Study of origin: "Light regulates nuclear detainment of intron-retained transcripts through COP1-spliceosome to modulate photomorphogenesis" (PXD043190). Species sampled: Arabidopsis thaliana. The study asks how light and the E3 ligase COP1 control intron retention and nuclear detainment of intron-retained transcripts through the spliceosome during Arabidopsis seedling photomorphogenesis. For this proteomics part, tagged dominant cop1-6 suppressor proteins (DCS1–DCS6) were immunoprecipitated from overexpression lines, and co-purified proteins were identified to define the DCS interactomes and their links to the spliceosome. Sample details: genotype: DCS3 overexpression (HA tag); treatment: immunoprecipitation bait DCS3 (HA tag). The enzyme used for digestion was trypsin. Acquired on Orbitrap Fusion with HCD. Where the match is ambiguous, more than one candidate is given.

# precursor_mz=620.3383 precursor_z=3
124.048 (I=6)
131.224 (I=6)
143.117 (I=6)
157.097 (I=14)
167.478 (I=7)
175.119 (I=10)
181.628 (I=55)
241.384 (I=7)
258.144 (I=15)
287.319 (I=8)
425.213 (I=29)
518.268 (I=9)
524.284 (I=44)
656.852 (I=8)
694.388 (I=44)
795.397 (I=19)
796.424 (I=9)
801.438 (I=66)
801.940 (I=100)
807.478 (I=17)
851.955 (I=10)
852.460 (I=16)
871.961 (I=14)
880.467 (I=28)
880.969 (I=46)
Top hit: VGTPERPLSDLGLVSYR
How sure: very strong
Mods: none
Precursor mass error: -1.0 ppm
Matched intensity: 76%
Bond coverage: 8 of 16
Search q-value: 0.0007
Precursor neutral mass: 1857.993 Da
What each peak is:
124.048 (I=6) [unassigned]
131.224 (I=6) [unassigned]
143.117 (I=6) [unassigned]
157.097 (I=14) [b2]
167.478 (I=7) [unassigned]
175.119 (I=10) [y1]
181.628 (I=55) [unassigned]
241.384 (I=7) [unassigned]
258.144 (I=15) [b3]
287.319 (I=8) [unassigned]
425.213 (I=29) [y3]
518.268 (I=9) [unassigned]
524.284 (I=44) [y4]
656.852 (I=8) [unassigned]
694.388 (I=44) [y6]
795.397 (I=19) [unassigned]
796.424 (I=9) [unassigned]
801.438 (I=66) [y14(2+)]
801.940 (I=100) [y14(2+) isotope]
807.478 (I=17) [y7]
851.955 (I=10) [y15(2+)]
852.460 (I=16) [y15(2+) isotope]
871.961 (I=14) [y16-17(2+)]
880.467 (I=28) [y16(2+)]
880.969 (I=46) [y16(2+) isotope]